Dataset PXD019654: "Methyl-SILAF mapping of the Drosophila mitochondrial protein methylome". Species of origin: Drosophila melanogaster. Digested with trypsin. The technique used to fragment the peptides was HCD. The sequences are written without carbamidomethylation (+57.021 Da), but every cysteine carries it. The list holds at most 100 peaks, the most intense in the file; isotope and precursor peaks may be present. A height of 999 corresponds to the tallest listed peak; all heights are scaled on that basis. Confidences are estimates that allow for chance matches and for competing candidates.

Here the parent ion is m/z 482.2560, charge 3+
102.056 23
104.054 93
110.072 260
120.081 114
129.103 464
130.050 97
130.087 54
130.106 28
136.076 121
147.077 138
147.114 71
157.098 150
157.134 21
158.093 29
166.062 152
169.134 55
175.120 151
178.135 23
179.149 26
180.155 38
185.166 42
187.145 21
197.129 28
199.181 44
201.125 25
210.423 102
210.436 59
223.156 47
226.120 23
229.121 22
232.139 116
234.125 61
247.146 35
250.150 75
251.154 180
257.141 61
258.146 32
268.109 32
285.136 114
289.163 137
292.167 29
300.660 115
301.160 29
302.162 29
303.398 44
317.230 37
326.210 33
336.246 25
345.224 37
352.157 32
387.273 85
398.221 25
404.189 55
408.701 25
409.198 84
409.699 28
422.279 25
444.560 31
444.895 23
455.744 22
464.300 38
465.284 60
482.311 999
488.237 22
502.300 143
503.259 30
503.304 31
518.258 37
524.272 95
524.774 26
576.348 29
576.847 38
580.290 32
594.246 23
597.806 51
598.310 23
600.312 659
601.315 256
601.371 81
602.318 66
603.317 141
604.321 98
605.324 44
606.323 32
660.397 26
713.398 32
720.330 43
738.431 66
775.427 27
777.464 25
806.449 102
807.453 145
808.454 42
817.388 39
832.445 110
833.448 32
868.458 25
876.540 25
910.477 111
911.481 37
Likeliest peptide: IHFHGDHVDVLR
Probability correct: 99%
Mods: none | Error: +6.2 ppm | Bond coverage: 9 of 11 | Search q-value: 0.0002 | Measured neutral mass: 1443.746 Da | Order not shown by the fragments: G5-D6, V10-L11
Assigned peaks:
immonium H: 110.072
b2: 251.154
y1: 175.120
y4: 502.300
immonium F: 120.081
y8: 910.477
y9^2: 524.272
y3: 387.273
y5: 601.371
y6: 738.431
y10^2: 597.806
a2: 223.156
y8+i: 911.481
y4+i: 503.304
y11^3: 444.560
y1-17: 158.093
y9^2+i: 524.774
b3: 398.221
y11^3+i: 444.895
y10^2+i: 598.310
y8^2: 455.744